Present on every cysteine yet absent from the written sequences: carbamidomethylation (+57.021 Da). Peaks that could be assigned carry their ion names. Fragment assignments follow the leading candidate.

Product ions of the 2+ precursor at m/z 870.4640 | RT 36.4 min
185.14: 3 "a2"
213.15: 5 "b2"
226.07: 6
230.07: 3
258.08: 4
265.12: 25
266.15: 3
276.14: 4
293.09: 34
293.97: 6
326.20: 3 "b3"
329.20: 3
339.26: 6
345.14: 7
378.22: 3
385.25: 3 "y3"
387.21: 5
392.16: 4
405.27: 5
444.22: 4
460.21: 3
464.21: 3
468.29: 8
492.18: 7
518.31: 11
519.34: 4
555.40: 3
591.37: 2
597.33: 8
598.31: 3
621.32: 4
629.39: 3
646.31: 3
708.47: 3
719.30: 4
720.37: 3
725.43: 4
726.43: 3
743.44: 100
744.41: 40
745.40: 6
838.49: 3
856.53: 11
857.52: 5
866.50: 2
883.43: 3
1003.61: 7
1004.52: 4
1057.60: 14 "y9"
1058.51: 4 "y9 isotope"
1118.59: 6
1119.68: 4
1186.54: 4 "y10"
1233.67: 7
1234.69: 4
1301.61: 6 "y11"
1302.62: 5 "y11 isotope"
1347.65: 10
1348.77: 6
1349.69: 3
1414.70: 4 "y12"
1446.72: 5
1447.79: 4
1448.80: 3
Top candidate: IVILDEPEPYGEPLR
Probability: 90%
Chemical formula: C80H126N18O25 | Precursor error: -0.4 ppm | Explained intensity: 11% | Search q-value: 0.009

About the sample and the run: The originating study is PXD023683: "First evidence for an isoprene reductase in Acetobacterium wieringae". The sample: organism: enrichment culture (Acetobacterium wieringae and Comamonas sp.); material: cells; medium: H2/bicarbonate minimal medium; treatment: isoprene; time: 10 days. Proteolytic enzyme: trypsin. Instrument: Orbitrap Fusion Lumos; fragmentation: HCD. Fragment tolerance: 0.5 m/z.